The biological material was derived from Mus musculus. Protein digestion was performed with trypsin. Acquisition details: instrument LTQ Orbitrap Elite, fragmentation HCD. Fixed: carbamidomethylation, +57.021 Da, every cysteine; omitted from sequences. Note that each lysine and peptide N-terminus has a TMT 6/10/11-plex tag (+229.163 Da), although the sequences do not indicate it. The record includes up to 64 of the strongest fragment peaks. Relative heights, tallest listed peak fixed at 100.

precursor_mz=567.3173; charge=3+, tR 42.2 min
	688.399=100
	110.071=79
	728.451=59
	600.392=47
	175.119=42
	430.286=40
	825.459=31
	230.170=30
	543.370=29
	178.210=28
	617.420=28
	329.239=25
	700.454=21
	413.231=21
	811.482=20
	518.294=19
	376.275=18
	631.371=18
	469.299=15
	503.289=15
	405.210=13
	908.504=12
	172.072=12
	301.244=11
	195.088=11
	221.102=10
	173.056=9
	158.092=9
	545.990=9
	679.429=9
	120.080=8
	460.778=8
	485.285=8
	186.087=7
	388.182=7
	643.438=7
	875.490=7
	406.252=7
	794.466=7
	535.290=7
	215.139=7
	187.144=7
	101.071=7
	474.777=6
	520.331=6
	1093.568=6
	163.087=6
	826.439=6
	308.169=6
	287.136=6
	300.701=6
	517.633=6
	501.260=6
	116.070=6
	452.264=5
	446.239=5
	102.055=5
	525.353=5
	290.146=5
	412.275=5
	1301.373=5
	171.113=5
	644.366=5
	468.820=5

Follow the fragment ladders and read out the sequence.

Precursor record: m/z 567.3173 | charge 3+ | neutral mass 1698.930 Da.

The y-ion series, read from the C-terminus, with a start of 19.018 (water plus a proton):
y1 175.119: +156.101 = R
y3 405.210: +230.091 = a mass that would fit E + T, or M + V
y4 518.294: +113.084 = L/I
y6 688.399: +170.105 = a mass that would fit A + V, or G + L/I
y7 825.459: +137.060 = H
Subtracting the last y ion from MH+: 874.48 = a stretch that the mass alone does not identify

The b ions, taken from the N-terminus, build up from a proton (1.007):
b1 329.239: +328.232 = V with the terminal +229.16
b2 430.286: +101.047 = T
b3 543.370: +113.084 = L/I
b4 600.392: +57.022 = G
b5 728.451: +128.059 = Q
b6 875.490: +147.039 = M(+15.99)

Combined: VTLGQM[Oxidation]H<gap 170.105>L<gap 230.091>R. These steps give only the mass of each gap. Any L could be I.

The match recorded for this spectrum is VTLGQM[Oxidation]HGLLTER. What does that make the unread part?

GL accounts for the 170.105 gap (calc. 170.106).
TE accounts for the 230.091 gap (calc. 230.090).
Whole peptide: calculated 1698.929 Da, measured 1698.930.

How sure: 99%
Fragment assignments: 101.071: immonium Q; 102.055: immonium E; 110.071: immonium H; 158.092: y_1-NH3+; 171.113: LG internal; 175.119: y_1+; 186.087: GQ internal; 187.144: TL-CO internal; 195.088: HG internal; 215.139: TL internal; 230.170: intact tag; 287.136: y_2-NH3+; 301.244: a_1+; 308.169: HGL internal; 329.239: b_1+; 388.182: y_3-NH3+; 405.210: y_3+; 412.275: b_2-H2O+; 413.231: y_7++; 430.286: b_2+; 518.294: y_4+; 535.290: b_8++; 543.370: b_3+; 600.392: b_4+; 688.399: y_6+; 700.454: a_5+; 728.451: b_5+; 811.482: b_6-CH4SO+; 825.459: y_7+; 875.490: b_6+; 1093.568: y_10-CH4SO+